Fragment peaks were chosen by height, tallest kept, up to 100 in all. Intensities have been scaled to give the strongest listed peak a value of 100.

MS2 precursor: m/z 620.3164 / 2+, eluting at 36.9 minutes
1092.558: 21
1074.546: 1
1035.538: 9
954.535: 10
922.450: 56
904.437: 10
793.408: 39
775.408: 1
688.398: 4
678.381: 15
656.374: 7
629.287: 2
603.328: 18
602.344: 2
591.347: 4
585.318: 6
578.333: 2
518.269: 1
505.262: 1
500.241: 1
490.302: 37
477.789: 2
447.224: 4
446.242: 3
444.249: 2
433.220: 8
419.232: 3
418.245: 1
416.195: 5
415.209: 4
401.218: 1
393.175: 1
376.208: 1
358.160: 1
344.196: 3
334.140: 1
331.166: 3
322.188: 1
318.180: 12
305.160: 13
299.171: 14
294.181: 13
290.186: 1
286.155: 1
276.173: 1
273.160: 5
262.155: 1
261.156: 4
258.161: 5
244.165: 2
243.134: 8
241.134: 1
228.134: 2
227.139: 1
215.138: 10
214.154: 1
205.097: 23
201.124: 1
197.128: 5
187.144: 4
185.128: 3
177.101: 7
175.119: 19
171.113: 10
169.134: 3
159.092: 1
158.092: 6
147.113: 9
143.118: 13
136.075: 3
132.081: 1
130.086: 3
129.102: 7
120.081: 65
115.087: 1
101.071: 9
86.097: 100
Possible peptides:
* FGIEDSTPVFK: 99%
Mods: none; Chemical formula: C58H86N12O18; Theoretical neutral mass: 1238.6183 Da; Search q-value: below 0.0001; From protein: Uncharacterized protein (NEZAVI_LOCUS15384, A0A9P0MXC9); Protein positions: 38-48; Measured neutral mass: 1238.618 Da
Interpreted peaks: 86.10 -> imm L/I | 120.08 -> imm F | 129.10 -> y1-H2O | 130.09 -> y1-NH3 | 143.12 -> int GI-CO | 147.11 -> y1 | 169.13 -> int PV-CO | 171.11 -> int GI | 177.10 -> a2 | 197.13 -> int PV | 205.10 -> b2 | 215.14 -> int IE-CO | 243.13 -> int IE | 276.17 -> y2-H2O | 290.19 -> a3 | 294.18 -> y2 | 318.18 -> b3 | 344.20 -> int PVF | 358.16 -> int IED | 419.23 -> a4 | 447.22 -> b4 | 490.30 -> y4 | 518.27 -> y9^2+ | 591.35 -> y5 | 678.38 -> y6 | 793.41 -> y7 | 904.44 -> y8-H2O | 922.45 -> y8 | 1035.54 -> y9 | 1074.55 -> y10-H2O | 1092.56 -> y10

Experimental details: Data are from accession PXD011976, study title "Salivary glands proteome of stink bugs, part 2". Sampled organism(s): Nezara viridula. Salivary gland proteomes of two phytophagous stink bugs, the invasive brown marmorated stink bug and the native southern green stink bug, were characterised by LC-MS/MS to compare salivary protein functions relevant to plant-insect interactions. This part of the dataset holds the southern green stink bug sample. The sample: material: salivary glands; sex and stage: mature female; extract: soluble protein extract, trypsin digest. Enzymatic digestion was performed using trypsin. Acquired on Q Exactive Plus.